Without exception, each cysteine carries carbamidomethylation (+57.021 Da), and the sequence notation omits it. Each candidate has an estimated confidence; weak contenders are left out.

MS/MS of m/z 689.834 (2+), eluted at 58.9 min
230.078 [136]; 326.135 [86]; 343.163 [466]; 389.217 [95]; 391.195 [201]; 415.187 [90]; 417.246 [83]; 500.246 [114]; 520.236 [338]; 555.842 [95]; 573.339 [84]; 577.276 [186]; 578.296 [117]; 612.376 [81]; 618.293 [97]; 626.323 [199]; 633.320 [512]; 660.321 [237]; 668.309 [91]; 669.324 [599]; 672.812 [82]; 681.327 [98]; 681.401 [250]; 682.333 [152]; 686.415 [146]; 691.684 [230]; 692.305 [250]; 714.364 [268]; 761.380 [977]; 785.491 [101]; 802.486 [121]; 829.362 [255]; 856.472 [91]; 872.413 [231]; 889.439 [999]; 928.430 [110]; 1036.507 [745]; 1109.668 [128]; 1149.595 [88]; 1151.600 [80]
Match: NDLFQQLESER
Conf.: 0.50
Close rivals: NDIFQQLESER 0.50
Explained peaks (top candidate):
- b2, 230.078
- b3-NH3, 326.135
- b3, 343.163
- y3, 391.195
- y4, 520.236
- b5, 618.293
- y5, 633.320
- parent-NH3++, 681.327
- y6, 761.380
- y7-NH3, 872.413
- y7, 889.439
- y8, 1036.507
- y9, 1149.595
Looks chimeric with: QAAPNIVIALAGNK (2+), giving y4 389.217, y6 573.339, y8 785.491, y11 1109.668

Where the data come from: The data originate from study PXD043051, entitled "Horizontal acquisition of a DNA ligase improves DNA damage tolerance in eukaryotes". Origin (species): Adineta vaga. The sample: material: whole animal soluble protein extract. Digest: trypsin. Instrument for these spectra: timsTOF Pro.